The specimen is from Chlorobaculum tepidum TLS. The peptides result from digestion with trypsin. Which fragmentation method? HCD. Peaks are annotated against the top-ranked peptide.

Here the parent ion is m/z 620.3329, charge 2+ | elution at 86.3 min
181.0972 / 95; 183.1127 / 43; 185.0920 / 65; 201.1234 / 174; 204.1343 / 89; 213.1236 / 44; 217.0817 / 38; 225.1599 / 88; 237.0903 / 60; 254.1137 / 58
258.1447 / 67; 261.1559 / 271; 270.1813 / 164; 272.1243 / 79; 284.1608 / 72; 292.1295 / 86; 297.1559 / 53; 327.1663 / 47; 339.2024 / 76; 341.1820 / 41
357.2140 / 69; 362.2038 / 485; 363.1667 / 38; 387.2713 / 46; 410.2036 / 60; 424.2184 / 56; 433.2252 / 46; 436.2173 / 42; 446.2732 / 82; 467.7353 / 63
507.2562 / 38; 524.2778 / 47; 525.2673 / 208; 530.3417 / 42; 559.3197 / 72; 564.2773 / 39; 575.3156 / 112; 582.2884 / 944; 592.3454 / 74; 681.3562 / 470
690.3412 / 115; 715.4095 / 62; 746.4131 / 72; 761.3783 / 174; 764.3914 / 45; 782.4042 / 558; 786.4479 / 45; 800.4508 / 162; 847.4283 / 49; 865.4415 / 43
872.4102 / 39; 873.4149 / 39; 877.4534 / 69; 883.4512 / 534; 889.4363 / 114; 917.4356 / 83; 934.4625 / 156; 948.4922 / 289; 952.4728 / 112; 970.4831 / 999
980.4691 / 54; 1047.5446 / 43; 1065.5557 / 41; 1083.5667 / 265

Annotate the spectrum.
204.1343: y2
261.1559: y3
362.2038: y4
525.2673: y5
582.2884: y6
681.3562: y7
341.1820: y7++
782.4042: y8
883.4512: y9
970.4831: y10
1083.5667: y11
270.1813: b3
357.2140: b4
507.2562: y5-H2O
564.2773: y6-H2O
764.3914: y8-H2O
865.4415: y9-H2O
433.2252: y9-H2O++
952.4728: y10-H2O
1065.5557: y11-H2O
339.2024: b4-H2O
183.1127: LS-H2O internal
201.1234: LS internal
258.1447: TVG internal

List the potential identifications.
GVLSTTVGYTGGK (confidence 0.99)
Likely interfering peptide: LM[Oxidation]AHDENNEAGVGDLVR (3+, m/z 619.29): y3 387.2713, y5 559.3197, y7 715.4095, y8 786.4479